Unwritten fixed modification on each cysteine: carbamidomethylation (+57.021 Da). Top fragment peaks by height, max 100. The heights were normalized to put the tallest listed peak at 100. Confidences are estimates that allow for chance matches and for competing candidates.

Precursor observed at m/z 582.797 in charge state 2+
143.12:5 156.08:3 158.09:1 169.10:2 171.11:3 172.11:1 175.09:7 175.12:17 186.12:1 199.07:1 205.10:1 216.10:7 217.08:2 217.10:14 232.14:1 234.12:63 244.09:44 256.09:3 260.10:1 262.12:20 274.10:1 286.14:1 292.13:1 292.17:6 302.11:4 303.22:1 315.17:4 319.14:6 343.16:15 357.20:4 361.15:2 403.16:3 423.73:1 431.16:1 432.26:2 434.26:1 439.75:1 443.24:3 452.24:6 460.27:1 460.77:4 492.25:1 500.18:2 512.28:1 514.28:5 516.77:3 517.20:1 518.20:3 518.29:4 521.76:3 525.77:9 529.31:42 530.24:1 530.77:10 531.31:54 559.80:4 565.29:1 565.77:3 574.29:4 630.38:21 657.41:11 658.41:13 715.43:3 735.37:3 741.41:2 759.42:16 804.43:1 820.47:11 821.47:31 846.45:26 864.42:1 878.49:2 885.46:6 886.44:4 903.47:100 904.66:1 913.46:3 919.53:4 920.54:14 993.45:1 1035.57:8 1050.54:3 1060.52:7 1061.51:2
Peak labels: y1 175.12; y2 303.22; y3 434.26; y4 531.31; y5 630.38; y6 759.42; y7 846.45; y7^2 423.73; y8 903.47; y8^2 452.24; y9 1050.54; y9^2 525.77; b2 262.12; b3 319.14; y1-NH3 158.09; y4-NH3 514.28; y6-H2O 741.41; y8-H2O 885.46; y8-NH3 886.44; y8-H2O^2 443.24; y9-H2O^2 516.77; b3-NH3 302.11; b5-H2O 517.20; a2 234.12; prec-NH3^2 574.29; int(SE-H2O) 199.07; int(FG) 205.10; int(SE) 217.08; int(GSE-H2O) 256.09; int(GSE) 274.10; int(FGS) 292.13; int(PMK) 357.20
Ranking:
  NFGSEVPMKR [very strong]
PTMs: none
Calculated mass: 1163.5757 Da
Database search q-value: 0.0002
Residues whose order the peaks leave open: none

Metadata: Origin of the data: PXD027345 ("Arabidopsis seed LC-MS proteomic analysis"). Taxon: Arabidopsis thaliana. The proteins underwent trypsin digestion. Fragmentation was carried out by HCD, with Q Exactive HF as the instrument.